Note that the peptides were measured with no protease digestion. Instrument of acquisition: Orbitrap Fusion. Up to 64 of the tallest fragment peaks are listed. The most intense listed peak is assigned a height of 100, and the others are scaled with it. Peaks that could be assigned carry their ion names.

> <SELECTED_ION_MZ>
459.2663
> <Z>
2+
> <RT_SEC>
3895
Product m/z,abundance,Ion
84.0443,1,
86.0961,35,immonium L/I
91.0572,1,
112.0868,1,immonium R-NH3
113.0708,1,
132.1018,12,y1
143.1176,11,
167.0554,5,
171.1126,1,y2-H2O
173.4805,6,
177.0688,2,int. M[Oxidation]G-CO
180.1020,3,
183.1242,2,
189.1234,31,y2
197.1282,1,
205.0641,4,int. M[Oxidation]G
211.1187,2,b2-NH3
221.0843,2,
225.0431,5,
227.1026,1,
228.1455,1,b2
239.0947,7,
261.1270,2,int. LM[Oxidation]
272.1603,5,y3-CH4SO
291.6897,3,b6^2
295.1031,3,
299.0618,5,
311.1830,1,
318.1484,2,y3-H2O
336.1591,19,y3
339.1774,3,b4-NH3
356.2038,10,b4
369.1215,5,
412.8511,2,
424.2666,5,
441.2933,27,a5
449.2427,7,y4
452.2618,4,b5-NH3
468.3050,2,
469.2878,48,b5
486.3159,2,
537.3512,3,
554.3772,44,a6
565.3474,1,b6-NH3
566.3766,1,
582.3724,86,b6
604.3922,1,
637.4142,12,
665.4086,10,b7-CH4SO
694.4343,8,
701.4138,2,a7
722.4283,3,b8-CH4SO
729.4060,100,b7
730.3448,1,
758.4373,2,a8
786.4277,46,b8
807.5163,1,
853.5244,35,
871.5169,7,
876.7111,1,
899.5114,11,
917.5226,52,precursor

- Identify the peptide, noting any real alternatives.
  RAAGLLM[Oxidation]GL, 99%

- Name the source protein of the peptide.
  Neuropeptide W (NPW, Q8N729), residues 47 to 55.

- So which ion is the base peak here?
  The ion b7 gives the peak at m/z 729.4060; it corresponds to the first 7 residues (RAAGLLM), charge 1+.

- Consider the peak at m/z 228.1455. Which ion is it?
  The ion at m/z 228.1455 is b2, corresponding to the first 2 residues (RA), charge 1+.